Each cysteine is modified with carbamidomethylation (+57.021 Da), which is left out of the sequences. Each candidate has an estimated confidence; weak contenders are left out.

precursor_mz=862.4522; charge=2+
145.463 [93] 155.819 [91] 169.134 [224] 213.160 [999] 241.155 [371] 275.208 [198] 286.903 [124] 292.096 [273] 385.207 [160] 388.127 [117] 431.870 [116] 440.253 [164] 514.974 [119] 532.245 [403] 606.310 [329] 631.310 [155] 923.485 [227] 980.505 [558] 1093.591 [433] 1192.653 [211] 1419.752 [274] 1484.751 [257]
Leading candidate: [Delta:H(2)C(2)]-TISGM[Oxidation]VLGFAVTDDKK - probable
PTMs: an acetaldehyde adduct on the N-terminus and oxidation on M5; Calculated monoisotopic mass: 1722.8862 Da; Mass error: +2.1 ppm; Bond coverage: 8 of 15; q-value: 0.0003; Measured neutral mass: 1722.890 Da; Stretches of unproven order: T1-I2, S3-G4, F9-V11, T12-D14
Peak identities: {"a2": 213.16, "y9": 980.51, "y10": 1093.59, "b5": 532.25, "b2": 241.16, "y5": 606.31, "y14-CH4SO": 1419.75, "internal SGM[Oxidation]": 292.10, "y8": 923.49, "y11": 1192.65, "y2": 275.21, "b4": 385.21, "b6": 631.31}

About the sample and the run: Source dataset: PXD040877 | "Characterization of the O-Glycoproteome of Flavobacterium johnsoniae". Sample origin: Flavobacterium johnsoniae UW101. Sample conditions: strain: UW101; extract: SDS-PAGE gel bands, trypsin digest. The protease used was trypsin. Data were collected on Orbitrap Fusion Lumos.